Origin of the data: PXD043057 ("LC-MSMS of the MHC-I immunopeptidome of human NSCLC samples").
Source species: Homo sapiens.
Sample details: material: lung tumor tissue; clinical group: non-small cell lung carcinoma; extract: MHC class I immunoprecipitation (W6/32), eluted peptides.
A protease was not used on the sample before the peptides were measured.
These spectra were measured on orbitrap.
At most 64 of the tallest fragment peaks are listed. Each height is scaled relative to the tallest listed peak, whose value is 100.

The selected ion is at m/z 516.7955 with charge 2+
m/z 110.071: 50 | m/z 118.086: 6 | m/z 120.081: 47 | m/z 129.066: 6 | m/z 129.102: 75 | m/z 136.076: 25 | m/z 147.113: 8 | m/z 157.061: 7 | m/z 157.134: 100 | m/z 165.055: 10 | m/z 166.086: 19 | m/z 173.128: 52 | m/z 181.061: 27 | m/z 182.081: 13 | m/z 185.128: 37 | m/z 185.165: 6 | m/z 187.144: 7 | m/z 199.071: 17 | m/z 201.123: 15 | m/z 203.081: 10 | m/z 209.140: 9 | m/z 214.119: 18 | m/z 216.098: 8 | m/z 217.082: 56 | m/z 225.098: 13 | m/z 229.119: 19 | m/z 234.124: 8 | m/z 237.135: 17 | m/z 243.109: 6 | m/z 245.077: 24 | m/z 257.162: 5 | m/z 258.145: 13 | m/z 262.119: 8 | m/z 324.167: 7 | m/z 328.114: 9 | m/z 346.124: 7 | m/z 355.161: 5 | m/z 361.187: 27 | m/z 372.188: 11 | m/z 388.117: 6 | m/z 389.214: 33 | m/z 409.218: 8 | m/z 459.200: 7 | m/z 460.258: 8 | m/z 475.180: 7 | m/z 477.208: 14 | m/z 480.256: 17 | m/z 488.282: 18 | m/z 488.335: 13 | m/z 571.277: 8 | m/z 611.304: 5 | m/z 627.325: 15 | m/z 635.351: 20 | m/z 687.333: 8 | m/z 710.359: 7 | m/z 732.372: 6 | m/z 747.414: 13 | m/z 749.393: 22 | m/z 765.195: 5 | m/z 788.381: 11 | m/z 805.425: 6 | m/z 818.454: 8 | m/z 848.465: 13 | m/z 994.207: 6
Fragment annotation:
157.134,a(2)
129.102,y(1)-H2O
120.081,imm. F
185.128,b(2)
389.214,y(3)
361.187,internal-VNF
749.393,y(6)
635.351,y(5)
488.282,y(4)
848.465,y(7)
258.145,y(2)-NH3
372.188,y(3)-NH3
147.113,y(1)
460.258,internal-VNFV
732.372,y(6)-NH3
257.162,y(2)-H2O
Best match: AIVNFVNQK 0.99
PTMs: none; Calculated monoisotopic mass: 1031.5764 Da; Precursor error: +0.1 ppm; Intensity explained: 40%; From protein: Gamma-parvin (PARVG, Q9HBI0); Location: 215-223; Organism: Homo sapiens; Neutral mass: 1031.576 Da